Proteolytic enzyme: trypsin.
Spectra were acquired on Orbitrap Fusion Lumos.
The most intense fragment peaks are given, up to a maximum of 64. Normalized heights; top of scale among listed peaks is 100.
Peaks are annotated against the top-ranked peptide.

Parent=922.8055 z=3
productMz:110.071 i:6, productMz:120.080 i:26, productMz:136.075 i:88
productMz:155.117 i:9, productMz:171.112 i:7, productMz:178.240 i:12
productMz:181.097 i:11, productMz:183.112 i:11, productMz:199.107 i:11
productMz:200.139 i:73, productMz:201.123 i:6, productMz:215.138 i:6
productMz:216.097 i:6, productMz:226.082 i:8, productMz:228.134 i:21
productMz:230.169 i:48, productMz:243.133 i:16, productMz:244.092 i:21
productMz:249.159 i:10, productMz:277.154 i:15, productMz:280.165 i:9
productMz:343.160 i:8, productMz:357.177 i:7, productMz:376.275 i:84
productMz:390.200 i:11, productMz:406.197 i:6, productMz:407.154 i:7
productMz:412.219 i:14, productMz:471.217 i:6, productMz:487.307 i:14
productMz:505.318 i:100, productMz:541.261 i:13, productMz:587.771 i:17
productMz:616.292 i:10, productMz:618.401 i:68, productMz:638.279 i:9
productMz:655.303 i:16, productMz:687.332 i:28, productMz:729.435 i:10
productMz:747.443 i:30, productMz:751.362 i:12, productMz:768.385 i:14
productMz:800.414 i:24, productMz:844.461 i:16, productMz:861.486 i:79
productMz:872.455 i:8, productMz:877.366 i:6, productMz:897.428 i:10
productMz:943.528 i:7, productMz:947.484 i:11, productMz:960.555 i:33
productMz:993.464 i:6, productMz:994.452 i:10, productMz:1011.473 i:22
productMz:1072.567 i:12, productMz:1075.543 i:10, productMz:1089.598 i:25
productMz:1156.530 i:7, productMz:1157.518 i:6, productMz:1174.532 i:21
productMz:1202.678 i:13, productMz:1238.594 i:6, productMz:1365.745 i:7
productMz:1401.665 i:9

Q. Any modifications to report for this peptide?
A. Yes, it has a TMT 6/10/11-plex tag on K21.

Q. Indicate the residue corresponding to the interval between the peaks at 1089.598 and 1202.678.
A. The match is leucine or isoleucine (L/I): gap 113.080, residue mass 113.084.

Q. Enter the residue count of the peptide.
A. It has 21 residues.

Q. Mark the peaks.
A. 376.275 is y(1) +K[TMT6plex]; 505.318 is y(2) +E; 618.401 is y(3) +L; 747.443 is y(4) +E; 861.486 is y(5) +N; 960.555 is y(6) +V; 1089.598 is y(7) +E; 1202.678 is y(8) +L; 1365.745 is y(9) +Y; 228.134 is b(2) +NI; 768.385 is b(7); 1238.594 is b(11); 1401.665 is b(12) +Y; 487.307 is y(2)-H2O; 729.435 is y(4)-H2O; 844.461 is y(5)-NH3; 943.528 is y(6)-NH3; 1072.567 is y(7)-NH3; 751.362 is b(7)-NH3; 200.139 is a(2); 171.112 is internal-PT-CO; 181.097 is internal-PT-H2O; 183.112 is internal-TV-H2O; 199.107 is internal-PT; 201.123 is internal-TV; 215.138 is internal-LE-CO; 216.097 is internal-NE-CO; 226.082 is internal-NE-H2O; 243.133 is internal-LE; 244.092 is internal-NE; 249.159 is internal-YL-CO; 277.154 is internal-YL; 343.160 is internal-VNE; 357.177 is internal-ENL; 406.197 is internal-YLE; 407.154 is internal-ENY; 412.219 is internal-PTVN; 471.217 is internal-NENL; 541.261 is internal-PTVNE; 655.303 is internal-PTVNEN; 136.075 is imm Y; 230.169 is intact tag

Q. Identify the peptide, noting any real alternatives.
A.
* NIPTVNENLENYYLEVNELEK[TMT6plex], 90%
* NIPTVNENELNYYLEVNELEK[TMT6plex], 10%
These differ by one swap of neighbours.

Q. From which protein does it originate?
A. Lumican (LUM, A0ABI7X670), residues 269 to 289.

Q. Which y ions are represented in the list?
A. y1, y2, y3, y4, y5, y6, y7, y8 and y9.

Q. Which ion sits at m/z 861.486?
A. m/z 861.486 corresponds to y(5), i.e. the last 5 residues (NELEK), charge 1+.